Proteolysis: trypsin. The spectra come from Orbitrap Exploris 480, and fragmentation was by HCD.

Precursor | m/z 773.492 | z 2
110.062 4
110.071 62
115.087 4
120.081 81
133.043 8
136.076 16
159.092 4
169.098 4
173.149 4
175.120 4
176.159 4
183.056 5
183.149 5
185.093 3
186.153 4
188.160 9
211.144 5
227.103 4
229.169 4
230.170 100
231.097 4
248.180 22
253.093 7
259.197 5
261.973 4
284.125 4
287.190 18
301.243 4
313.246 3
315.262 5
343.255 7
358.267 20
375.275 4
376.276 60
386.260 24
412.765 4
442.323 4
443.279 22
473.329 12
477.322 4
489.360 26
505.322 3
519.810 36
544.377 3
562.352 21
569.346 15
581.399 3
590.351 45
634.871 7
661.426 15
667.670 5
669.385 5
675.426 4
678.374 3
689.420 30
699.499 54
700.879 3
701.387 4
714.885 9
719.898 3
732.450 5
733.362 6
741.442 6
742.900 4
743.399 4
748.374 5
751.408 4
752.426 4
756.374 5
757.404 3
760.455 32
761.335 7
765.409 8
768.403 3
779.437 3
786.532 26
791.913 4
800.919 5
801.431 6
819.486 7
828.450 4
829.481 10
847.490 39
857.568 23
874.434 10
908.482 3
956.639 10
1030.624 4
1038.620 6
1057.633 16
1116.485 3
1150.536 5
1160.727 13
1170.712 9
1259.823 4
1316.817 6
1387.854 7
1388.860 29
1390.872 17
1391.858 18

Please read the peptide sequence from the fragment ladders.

The precursor m/z of 773.492 at charge 2+ translates to a neutral mass of 1544.969 Da.

y ladder from the C-terminus, baseline water + proton = 19.018:
y1 376.276: +357.258 = K(+229.16)
y2 489.360: +113.084 = L/I
y4 699.499: +210.139 = a gap that fits L/I + P (order open)
y5 786.532: +87.033 = S
y6 857.568: +71.036 = A
y7 956.639: +99.071 = V
y9 1160.727: +204.088 = a gap that fits F + G (order open)
The last y ion falls 385.25 short of MH+, which corresponds to a gap that fits R, or G + V, after taking off the terminal +229.16 (order open)

Starting from a proton (1.007), the b series reads from the N-terminus:
b1 287.190: +286.183 = G with the terminal +229.16
b2 386.260: +99.070 = V
b3 443.279: +57.019 = G
b4 590.351: +147.072 = F
b5 689.420: +99.069 = V
b6 760.455: +71.035 = A
b7 847.490: +87.035 = S
b9 1057.633: +210.143 = a gap that fits L/I + P (order open)
b10 1170.712: +113.079 = L/I
Last b -> MH+ - H2O (whole peptide): 357.25 = K(+229.16)

So far the sequence reads (+229.16)-GVGFVAS[210.143 Da]LK(+229.16), with masses in place of the unread parts. Read L as L or I.

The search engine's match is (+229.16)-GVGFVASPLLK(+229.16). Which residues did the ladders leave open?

Gap 210.143 -> PL (210.137)
The peptide's calculated mass is 1544.970 Da.

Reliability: very strong, 99%
Labelled peaks:
120.081  imm(F)
183.149  PL-CO internal
185.093  SP internal
211.144  PL internal
230.170  intact tag
259.197  a1
287.190  b1
358.267  a2
376.276  y1
386.260  b2
443.279  b3
489.360  y2
562.352  a4
590.351  b4
661.426  a5
689.420  b5
699.499  y4
760.455  b6
786.532  y5
829.481  b7-H2O
847.490  b7
857.568  y6
956.639  y7
1057.633  b9
1160.727  y9
1170.712  b10